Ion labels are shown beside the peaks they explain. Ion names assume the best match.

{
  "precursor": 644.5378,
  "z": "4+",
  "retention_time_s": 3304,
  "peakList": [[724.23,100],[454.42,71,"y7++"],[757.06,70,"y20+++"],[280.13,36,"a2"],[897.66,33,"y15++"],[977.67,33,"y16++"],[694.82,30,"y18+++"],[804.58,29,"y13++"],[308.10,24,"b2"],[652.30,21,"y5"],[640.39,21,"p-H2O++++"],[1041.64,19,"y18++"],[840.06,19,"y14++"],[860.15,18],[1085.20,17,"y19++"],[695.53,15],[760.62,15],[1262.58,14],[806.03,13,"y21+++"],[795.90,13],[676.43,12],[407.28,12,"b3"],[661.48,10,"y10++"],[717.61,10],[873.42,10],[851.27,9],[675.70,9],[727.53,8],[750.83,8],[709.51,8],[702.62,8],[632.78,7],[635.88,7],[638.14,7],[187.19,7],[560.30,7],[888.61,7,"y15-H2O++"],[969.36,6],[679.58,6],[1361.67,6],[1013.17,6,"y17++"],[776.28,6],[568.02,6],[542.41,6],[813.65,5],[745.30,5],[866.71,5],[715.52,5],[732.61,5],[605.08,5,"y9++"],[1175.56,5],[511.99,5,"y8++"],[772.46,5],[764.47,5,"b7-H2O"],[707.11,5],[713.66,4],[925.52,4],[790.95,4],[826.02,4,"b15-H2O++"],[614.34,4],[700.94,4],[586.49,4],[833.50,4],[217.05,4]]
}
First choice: C(+57.02)FVSGAC(+57.02)DASAKLWDVREGMC(+57.02)R
Certainty: almost certain
PTMs: carbamidomethylation on C1, carbamidomethylation on C7 and carbamidomethylation on C21
Chemical formula: C106H167N33O34S4
Calculated mass: 2574.1236 Da
Precursor error: -0.6 ppm
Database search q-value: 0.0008
Organism: Pogona vitticeps
Order not fixed by the main ion series: S10-K12, V16-R17, E18-R22

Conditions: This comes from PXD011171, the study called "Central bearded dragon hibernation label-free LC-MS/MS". The sample comes from Pogona vitticeps. The protease used was trypsin. Instrument = Orbitrap Fusion Lumos. The fragment scans are low resolution (about ±0.5 m/z).